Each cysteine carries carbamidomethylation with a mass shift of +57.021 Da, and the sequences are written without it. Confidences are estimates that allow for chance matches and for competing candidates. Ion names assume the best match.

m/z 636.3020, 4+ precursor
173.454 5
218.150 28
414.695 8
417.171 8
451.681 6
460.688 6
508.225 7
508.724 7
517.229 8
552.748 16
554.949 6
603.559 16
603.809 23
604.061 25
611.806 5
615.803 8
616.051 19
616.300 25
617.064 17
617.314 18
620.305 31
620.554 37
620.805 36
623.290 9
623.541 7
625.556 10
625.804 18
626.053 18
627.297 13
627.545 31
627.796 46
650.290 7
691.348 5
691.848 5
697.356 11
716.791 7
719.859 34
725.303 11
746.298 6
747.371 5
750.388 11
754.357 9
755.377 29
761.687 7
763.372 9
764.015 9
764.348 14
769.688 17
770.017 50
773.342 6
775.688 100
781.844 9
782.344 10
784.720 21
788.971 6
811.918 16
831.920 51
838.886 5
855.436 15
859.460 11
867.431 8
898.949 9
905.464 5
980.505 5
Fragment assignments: y2 +AK at 218.150 | y7 at 867.431 | y11^2 at 691.348 | y12^2 +G at 719.859 | y13^2 +A at 755.377 | y14^2 +L at 811.918 | y15^2 +S at 855.436 | y16^2 +S at 898.949 | y18^3 +RH at 697.356 | y20^3 +FD at 784.720 | b5 at 746.298 | b6^2 +S at 417.171 | b7^2 +S at 460.688 | b8^2 +L at 517.229 | b9^2 +A at 552.748 | b12^2 +GCQ at 725.303 | b13^2 +I at 781.844 | b19^3 at 775.688 | b7-18^2 at 451.681 | b8-18^2 at 508.225 | b12-17^2 at 716.791 | p-64^4 at 620.305 | b8-18^2 13C at 508.724 | p-64^4 13C at 620.554 | p-64^4 13C2 at 620.805 | y11^2 13C at 691.848 | b13^2 13C at 782.344
Possible identities: {"[Carbamyl]-M[Oxidation]FDRHSSLAGCQIINYRTDAK": "70%"}
Measured neutral mass: 2541.179 Da

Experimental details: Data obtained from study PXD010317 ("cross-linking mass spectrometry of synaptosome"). Source species: Mus musculus. Synaptosomes/microsomes isolated by sucrose-gradient centrifugation, cross-linked with 1 mM DSSO, reduced, alkylated, Lys-C/trypsin digested, SCX fractionated; C18 reversed-phase LC on Orbitrap with CID-MS2-MS3-ETD-MS2 acquisition. Experimental condition: run type: fraction series; strain: C57BL/6; material: hippocampus; extract: synaptosome fraction; treatment: DSSO cross-linking; fraction: SCX fraction 19. The protease used was trypsin. The peptide ions were fragmented by CID; the mass spectrometer was LTQ Orbitrap Elite.